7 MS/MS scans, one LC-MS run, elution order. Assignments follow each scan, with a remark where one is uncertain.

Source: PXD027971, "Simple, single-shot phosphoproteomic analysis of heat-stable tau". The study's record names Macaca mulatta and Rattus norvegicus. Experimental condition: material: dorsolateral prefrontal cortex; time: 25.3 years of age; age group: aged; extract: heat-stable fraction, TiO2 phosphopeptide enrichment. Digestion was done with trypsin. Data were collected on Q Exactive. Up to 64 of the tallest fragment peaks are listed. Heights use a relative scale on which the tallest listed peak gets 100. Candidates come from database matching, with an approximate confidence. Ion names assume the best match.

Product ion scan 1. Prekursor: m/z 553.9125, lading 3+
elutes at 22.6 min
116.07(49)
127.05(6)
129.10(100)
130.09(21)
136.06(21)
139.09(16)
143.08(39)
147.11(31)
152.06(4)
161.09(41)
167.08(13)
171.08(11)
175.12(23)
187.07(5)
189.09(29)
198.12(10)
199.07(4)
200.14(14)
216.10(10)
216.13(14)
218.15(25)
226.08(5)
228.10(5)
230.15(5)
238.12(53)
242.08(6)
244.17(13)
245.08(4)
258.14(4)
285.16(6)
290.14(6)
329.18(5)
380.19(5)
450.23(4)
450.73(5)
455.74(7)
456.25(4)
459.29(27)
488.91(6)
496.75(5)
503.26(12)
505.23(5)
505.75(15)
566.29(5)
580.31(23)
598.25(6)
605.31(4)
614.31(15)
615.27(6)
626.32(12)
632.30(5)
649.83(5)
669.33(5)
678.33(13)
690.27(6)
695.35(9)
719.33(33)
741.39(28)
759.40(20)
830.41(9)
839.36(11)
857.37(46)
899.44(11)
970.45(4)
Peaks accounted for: 129.10 -> y1-H2O; 130.09 -> y1-NH3; 147.11 -> y1; 161.09 -> a2; 171.08 -> b2-H2O; 189.09 -> b2; 228.10 -> b3-H2O; 230.15 -> y4++; 258.14 -> int. LGS; 285.16 -> int. NLG; 459.29 -> y4; 690.27 -> b7; 759.40 -> y8-H3PO4; 839.36 -> y8-H2O; 857.37 -> y8; 970.45 -> y9
Interpretation: STGDSQNLGSSS(ph)PSKK
Probability: 0.60
Could also be: STGDSQNLGSS(ph)SPSKK 0.20; STGDSQNLGS(ph)SSPSKK 0.10
These differ only in where the modification sits.
Observed mass: 1658.716 Da

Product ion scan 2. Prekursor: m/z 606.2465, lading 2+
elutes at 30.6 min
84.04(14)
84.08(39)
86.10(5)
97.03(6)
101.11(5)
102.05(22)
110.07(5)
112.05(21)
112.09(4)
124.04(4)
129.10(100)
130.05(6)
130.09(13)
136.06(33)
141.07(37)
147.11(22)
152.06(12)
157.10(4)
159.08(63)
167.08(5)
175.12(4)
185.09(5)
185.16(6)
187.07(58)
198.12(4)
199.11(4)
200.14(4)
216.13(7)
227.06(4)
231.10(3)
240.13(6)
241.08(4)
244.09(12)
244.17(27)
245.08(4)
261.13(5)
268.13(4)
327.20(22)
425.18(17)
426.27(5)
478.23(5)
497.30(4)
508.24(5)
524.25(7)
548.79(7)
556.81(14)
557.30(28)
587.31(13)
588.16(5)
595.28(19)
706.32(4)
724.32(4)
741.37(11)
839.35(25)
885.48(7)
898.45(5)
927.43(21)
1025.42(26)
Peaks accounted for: 84.04 -> imm E-H2O; 84.08 -> imm K-NH3; 101.11 -> imm K; 102.05 -> imm E; 129.10 -> y1-H2O; 130.09 -> y1-NH3; 147.11 -> y1; 159.08 -> a2; 187.07 -> b2; 227.06 -> int. ED-H2O; 244.09 -> b3; 244.17 -> y2; 245.08 -> int. ED; 327.20 -> y3-H3PO4; 425.18 -> y3; 426.27 -> y4-H3PO4; 497.30 -> y5-H3PO4; 524.25 -> y4; 595.28 -> y5; 706.32 -> y6-H2O; 724.32 -> y6; 741.37 -> y7-H3PO4; 839.35 -> y7; 927.43 -> y9-H3PO4; 1025.42 -> y9
Interpretation: GEGEDEAVT(ph)PK
Probability: 0.99
Theoretical neutral mass: 1210.4755 Da
Share of listed intensity explained: 66%
Observed mass: 1210.478 Da

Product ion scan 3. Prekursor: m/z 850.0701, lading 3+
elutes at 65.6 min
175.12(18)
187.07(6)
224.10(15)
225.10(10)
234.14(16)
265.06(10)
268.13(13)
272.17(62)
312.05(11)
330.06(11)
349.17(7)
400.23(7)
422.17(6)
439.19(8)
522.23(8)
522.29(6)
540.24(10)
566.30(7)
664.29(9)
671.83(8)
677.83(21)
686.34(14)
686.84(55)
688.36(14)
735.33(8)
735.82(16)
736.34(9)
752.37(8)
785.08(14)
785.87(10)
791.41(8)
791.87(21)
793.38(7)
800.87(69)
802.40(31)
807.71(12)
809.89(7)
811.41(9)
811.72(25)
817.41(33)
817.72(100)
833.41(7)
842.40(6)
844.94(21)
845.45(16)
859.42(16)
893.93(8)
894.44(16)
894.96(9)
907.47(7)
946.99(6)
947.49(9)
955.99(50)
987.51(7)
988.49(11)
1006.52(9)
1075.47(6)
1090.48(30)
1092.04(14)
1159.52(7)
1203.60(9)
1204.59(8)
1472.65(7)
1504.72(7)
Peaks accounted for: 234.14 -> y2; 265.06 -> b2; 268.13 -> b3-H3PO4; 349.17 -> y3; 439.19 -> b5-H3PO4; 522.29 -> int. PPVID; 540.24 -> b6-H3PO4; 686.34 -> y13-H2O++; 686.84 -> y13-NH3++; 688.36 -> y6; 802.40 -> y7; 817.41 -> prec-H3PO4+++; 833.41 -> b9-H3PO4; 842.40 -> y8-NH3; 859.42 -> y8; 907.47 -> y17++; 946.99 -> y18-H2O++; 947.49 -> y18-NH3++; 955.99 -> y18++; 987.51 -> y9; 1006.52 -> y19++; 1092.04 -> y21++; 1159.52 -> b11; 1203.60 -> y11; 1504.72 -> y14
Interpretation: S(ph)PTGNTPPVIDSVSEKGNPNKDSK
Probability: 0.98
Theoretical neutral mass: 2547.1854 Da
Share of listed intensity explained: 36%
Observed mass: 2547.188 Da

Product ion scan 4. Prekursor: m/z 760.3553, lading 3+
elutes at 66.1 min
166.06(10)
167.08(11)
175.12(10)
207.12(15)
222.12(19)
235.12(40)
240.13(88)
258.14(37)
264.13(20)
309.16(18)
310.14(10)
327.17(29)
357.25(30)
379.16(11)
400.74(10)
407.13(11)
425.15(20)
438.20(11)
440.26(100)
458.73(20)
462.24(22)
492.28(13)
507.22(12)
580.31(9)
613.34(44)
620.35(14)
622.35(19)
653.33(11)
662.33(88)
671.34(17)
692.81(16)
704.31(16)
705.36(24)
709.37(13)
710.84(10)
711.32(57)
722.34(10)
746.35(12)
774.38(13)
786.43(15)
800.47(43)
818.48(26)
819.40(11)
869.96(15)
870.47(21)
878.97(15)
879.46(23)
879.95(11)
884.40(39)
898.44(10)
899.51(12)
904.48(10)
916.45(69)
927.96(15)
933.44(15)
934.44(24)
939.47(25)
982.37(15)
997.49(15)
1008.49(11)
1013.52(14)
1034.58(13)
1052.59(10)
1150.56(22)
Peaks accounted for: 240.13 -> b2-H2O; 258.14 -> b2; 310.14 -> int. PPD; 357.25 -> y3; 407.13 -> b3-H2O; 438.20 -> int. PPDQ; 458.73 -> y8++; 709.37 -> y13++; 818.48 -> y8-H3PO4; 819.40 -> y7; 878.97 -> y17-H3PO4++; 898.44 -> y8-H2O; 916.45 -> y8; 927.96 -> y17++; 1052.59 -> y10-H3PO4; 1150.56 -> y10
Interpretation: EKS(ph)PPDQPAVPHPPPST(ph)PIK
Probability: 0.60
Could also be: EKS(ph)PPDQPAVPHPPPS(ph)TPIK 0.30
These differ only in where the modification sits.
Observed mass: 2278.044 Da

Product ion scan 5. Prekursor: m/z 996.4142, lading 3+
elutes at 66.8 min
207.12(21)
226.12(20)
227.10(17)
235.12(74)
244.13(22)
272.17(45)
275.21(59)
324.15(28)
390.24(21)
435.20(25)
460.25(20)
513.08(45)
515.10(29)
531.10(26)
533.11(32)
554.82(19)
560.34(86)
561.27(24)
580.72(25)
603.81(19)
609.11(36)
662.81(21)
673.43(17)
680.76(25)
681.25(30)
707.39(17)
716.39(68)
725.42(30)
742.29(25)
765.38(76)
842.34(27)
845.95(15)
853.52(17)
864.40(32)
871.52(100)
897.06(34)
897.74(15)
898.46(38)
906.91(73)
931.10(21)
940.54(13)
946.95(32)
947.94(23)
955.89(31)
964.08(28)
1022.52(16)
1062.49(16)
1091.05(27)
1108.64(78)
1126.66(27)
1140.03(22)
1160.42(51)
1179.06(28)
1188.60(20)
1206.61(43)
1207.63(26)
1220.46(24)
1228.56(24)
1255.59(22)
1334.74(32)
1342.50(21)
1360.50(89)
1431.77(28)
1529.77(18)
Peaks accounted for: 207.12 -> int. PH-CO; 227.10 -> int. EP; 235.12 -> int. PH; 244.13 -> int. DK; 275.21 -> y2; 324.15 -> int. PPE; 390.24 -> y3; 435.20 -> b4; 554.82 -> y11-H3PO4++; 560.34 -> y5; 603.81 -> y11++; 673.43 -> y6; 680.76 -> b13-H3PO4++; 681.25 -> int. PHSEDD; 716.39 -> y14-H3PO4++; 765.38 -> y14++; 842.34 -> b16-H3PO4++; 853.52 -> y8-H2O; 871.52 -> y8; 940.54 -> y9-H3PO4; 1062.49 -> y20-H3PO4++; 1108.64 -> y11-H3PO4; 1188.60 -> y11-H2O; 1206.61 -> y11; 1220.46 -> b11; 1334.74 -> y13-H3PO4; 1360.50 -> b13-H3PO4; 1431.77 -> y14-H3PO4; 1529.77 -> y14
Interpretation: AEPHSEDDSHDAS(ph)PPEPAS(ph)PTIGLDKK
Probability: 0.85
Could also be: another sequence or form 0.15
Theoretical neutral mass: 2986.2271 Da
Share of listed intensity explained: 53%
Observed mass: 2986.221 Da

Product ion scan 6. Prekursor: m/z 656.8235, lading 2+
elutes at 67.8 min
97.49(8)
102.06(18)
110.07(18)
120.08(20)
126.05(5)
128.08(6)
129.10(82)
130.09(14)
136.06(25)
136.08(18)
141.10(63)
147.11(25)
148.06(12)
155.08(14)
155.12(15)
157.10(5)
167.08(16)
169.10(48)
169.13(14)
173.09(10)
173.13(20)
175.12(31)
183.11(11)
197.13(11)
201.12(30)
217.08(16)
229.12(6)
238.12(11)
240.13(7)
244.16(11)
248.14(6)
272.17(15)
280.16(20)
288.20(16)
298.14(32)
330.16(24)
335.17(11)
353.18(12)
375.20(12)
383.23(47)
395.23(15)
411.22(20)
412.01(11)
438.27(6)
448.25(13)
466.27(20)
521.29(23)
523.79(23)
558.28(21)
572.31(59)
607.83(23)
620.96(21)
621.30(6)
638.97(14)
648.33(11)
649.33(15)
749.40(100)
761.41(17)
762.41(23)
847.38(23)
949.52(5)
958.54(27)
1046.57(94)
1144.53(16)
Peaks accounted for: 110.07 -> imm H; 141.10 -> a2; 169.10 -> b2; 173.13 -> int. SL-CO; 175.12 -> y1; 183.11 -> int. SL-H2O; 201.12 -> int. SL; 248.14 -> b3-H2O; 288.20 -> y2; 335.17 -> b4-H2O; 353.18 -> b4; 375.20 -> y7-H3PO4++; 395.23 -> int. PPSL; 438.27 -> a5; 448.25 -> b5-H2O; 466.27 -> b5; 523.79 -> y10-H3PO4++; 572.31 -> y11-H3PO4++; 607.83 -> prec-H3PO4++; 621.30 -> y11++; 749.40 -> y7-H3PO4; 847.38 -> y7; 949.52 -> y9-H3PO4; 1046.57 -> y10-H3PO4; 1144.53 -> y10
Interpretation: APPSLPHS(ph)ASLR
Probability: 0.55
Could also be: APPSLPHSAS(ph)LR 0.40
These differ only in where the modification sits.
Observed mass: 1311.632 Da

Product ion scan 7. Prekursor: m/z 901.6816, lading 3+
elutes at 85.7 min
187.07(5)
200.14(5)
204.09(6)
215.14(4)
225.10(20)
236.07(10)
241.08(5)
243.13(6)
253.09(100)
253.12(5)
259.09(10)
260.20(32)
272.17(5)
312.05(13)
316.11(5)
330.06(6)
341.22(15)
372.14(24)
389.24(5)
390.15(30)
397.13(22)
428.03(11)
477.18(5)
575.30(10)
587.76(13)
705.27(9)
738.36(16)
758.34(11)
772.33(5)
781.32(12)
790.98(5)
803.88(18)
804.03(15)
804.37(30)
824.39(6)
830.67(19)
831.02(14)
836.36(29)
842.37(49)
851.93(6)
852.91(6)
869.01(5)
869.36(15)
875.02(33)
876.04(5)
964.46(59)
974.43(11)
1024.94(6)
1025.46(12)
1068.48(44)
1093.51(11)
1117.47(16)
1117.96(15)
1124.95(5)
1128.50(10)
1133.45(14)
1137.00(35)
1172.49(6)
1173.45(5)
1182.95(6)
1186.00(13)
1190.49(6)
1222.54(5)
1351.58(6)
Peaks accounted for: 225.10 -> a2; 253.09 -> b2; 260.20 -> y2; 316.11 -> int. GEE; 372.14 -> b3-H2O; 389.24 -> y3; 390.15 -> b3; 477.18 -> b4; 575.30 -> y5; 705.27 -> int. PEYGEE; 738.36 -> y6; 964.46 -> y8; 974.43 -> y16-H3PO4++; 1093.51 -> y9; 1222.54 -> y10; 1351.58 -> y11
Interpretation: DHHST(ph)HYRAS(ph)EEEPEYGEEIK
Probability: 0.65
Could also be: DHHS(ph)THYRAS(ph)EEEPEYGEEIK 0.15; DHHSTHY(ph)RAS(ph)EEEPEYGEEIK 0.10; DHHST(ph)HY(ph)RASEEEPEYGEEIK 0.05
These differ only in where the modification sits.
Observed mass: 2702.023 Da